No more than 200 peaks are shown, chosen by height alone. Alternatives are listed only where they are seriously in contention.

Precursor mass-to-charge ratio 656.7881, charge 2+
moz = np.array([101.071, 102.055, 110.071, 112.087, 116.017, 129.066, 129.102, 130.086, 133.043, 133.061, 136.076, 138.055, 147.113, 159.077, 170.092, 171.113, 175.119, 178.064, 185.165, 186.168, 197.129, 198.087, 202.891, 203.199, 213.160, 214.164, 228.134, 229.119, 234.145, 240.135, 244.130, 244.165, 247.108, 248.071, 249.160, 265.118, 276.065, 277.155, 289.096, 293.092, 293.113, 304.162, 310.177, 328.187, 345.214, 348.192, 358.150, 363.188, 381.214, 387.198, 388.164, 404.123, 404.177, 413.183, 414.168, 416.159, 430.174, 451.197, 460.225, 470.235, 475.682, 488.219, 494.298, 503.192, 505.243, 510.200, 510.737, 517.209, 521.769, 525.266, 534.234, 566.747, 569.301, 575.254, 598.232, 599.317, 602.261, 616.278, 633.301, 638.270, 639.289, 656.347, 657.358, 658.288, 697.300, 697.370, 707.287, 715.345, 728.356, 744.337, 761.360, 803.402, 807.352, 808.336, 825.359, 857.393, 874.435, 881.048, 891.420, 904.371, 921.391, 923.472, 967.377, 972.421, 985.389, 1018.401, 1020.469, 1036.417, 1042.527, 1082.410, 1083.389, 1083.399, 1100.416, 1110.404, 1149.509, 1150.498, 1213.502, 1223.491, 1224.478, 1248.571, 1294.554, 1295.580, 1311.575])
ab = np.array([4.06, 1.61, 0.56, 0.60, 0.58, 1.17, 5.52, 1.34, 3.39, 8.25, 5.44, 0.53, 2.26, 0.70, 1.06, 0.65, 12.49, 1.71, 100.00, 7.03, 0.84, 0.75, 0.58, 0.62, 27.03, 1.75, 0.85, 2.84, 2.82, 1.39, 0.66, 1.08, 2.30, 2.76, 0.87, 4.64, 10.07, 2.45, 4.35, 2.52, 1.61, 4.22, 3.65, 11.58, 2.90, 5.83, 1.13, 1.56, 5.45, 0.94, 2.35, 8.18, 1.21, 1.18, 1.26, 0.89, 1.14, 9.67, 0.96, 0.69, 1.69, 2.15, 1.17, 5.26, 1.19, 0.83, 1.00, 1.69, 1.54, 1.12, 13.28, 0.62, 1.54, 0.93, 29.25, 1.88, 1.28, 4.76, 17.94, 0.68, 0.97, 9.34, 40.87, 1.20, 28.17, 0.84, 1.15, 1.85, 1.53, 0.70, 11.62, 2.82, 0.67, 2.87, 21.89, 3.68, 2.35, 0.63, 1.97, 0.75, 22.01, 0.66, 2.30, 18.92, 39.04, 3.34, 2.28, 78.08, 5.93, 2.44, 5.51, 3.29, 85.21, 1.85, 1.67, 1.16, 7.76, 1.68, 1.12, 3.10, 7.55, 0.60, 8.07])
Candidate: VIDC[Carbamidomethyl]QVM[Oxidation]M[Oxidation]ER - very strong, 99%
Elemental formula: C51H89N15O19S3
Monoisotopic mass: 1311.5621 Da
Error: -0.4 ppm
Intensity explained: 74%
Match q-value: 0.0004
Observed mass: 1311.562 Da
Stretches of unproven order: none
Identified fragments: 185.165: a2 | 1100.416: y8 | 1036.417: y8-CH4SO | 985.389: y7 | 598.232: y4 | 697.300: y5 | 213.160: b2 | 921.391: y7-CH4SO | 825.359: y6 | 633.301: y5-CH4SO | 534.234: y4-CH4SO | 175.119: y1 | 761.360: y6-CH4SO | 328.187: b3 | 276.065: DC[Carbamidomethyl] internal | 451.197: y3 | 404.123: DC[Carbamidomethyl]Q internal | 1213.502: y9 | 186.168: a2 M+1 | 1083.389: y8-NH3 | 503.192: DC[Carbamidomethyl]QV internal | 616.278: b5 | 289.096: C[Carbamidomethyl]Q internal | 304.162: y2 | 101.071: Q immonium | 310.177: b3-H2O | 133.043: C(cam) immonium | 808.336: y6-NH3 | 229.119: ID internal | 248.071: DC[Carbamidomethyl]-CO internal | 1082.410: y8-H2O | 388.164: C[Carbamidomethyl]QV internal | 967.377: y7-H2O | 488.219: b4 | 715.345: b6 | 214.164: b2 M+1 | 517.209: IDC[Carbamidomethyl]Q internal | 1149.509: y9-CH4SO | 102.055: E immonium | 404.177: y6-H2O 2+ | 413.183: y6 2+ | 460.225: a4 | 387.198: y3-CH4SO | 228.134: QV internal | 807.352: y6-H2O | 112.087: R-NH3 immonium

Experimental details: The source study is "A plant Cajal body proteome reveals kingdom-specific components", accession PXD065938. Sample source (organism): Nicotiana benthamiana. Conditions of this sample: material: leaf nuclear fractions and isolated Cajal bodies; extract: fluorescence-activated sorted nuclei and particles, crosslink reversed; method: label-free, Orbitrap Exploris 480, top20 HCD; pooled peak list. Peptides were generated by digestion with trypsin. The peak lists were processed by MaxQuant, which moves fragments of known charge to their 1+ m/z.